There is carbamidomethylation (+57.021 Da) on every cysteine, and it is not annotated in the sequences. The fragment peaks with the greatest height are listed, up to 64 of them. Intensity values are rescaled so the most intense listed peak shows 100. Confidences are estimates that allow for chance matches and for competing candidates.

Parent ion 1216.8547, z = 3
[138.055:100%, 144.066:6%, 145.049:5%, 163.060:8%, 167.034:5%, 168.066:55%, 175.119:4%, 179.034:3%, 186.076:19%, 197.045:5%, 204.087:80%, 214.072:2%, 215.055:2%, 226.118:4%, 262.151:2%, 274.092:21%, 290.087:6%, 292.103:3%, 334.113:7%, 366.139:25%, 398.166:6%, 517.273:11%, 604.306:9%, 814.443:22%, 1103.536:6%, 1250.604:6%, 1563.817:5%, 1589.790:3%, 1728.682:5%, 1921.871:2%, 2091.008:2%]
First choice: LDAHEGGGTTCAGDGEAEPQGDCIFSSDPISPSASR (prob. 0.60)
Identified fragments:
| m/z | ion |
|---|---|
| 814.44 | y8 |
| 517.27 | y5 |
| 604.31 | y6 |
| 1103.54 | y11 |
| 1250.60 | y12 |
| 1728.68 | b18 |
| 175.12 | y1 |
| 262.15 | y2 |

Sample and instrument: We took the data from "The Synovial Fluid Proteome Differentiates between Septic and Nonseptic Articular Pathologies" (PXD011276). Source organism: Equus caballus. Conditions of this sample: material: synovial fluid; health: healthy; collection: post mortem, abattoir; extract: ProteoMiner low-abundance protein enrichment, on-bead tryptic digest. Digestion: trypsin. The instrument in this experiment was Q Exactive.